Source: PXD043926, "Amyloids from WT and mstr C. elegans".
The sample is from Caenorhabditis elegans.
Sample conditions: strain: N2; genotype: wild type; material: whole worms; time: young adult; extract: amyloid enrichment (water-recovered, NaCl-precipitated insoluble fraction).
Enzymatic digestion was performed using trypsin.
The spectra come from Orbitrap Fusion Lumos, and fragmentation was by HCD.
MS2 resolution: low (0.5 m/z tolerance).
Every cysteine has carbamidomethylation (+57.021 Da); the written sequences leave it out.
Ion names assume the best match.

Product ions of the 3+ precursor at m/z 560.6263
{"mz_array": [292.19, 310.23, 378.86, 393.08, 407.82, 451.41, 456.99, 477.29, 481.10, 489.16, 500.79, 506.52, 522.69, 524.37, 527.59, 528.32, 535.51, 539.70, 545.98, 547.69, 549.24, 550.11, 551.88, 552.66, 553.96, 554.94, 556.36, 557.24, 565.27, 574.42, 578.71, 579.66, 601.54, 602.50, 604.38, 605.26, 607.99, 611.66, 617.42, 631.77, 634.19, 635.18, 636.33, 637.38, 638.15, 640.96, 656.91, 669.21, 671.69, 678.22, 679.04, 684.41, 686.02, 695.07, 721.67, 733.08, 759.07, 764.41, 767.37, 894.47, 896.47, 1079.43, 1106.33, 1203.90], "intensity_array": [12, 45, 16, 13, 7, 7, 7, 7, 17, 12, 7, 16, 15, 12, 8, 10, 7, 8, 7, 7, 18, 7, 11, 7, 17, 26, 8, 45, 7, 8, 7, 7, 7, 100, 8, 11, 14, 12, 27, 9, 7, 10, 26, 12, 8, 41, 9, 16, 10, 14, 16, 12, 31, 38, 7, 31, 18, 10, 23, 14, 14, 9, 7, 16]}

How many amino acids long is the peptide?
It contains 15 residues.

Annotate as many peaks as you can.
- 310.23: y2
- 524.37: y4
- 896.47: y8
- 553.96: y10^2+
- 602.50: y11^2+
- 695.07: y13^2+
- 292.19: b2
- 477.29: b4
- 574.42: b5
- 393.08: b7^2+
- 578.71: b11^2+
- 686.02: b13^2+
- 636.33: y5-NH3
- 556.36: b5-H2O
- 767.37: y7 or b14^2+
- 554.94: precursor-H2O^3+
- 637.38: y5-NH3 iso1

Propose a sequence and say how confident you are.
YKGKPPIEGGEVDYK, probability 0.99

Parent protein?
Myosin regulatory light chain 1 (mlc-1, P19625), residues 139 to 153 (other genes whose proteins hold it: 1).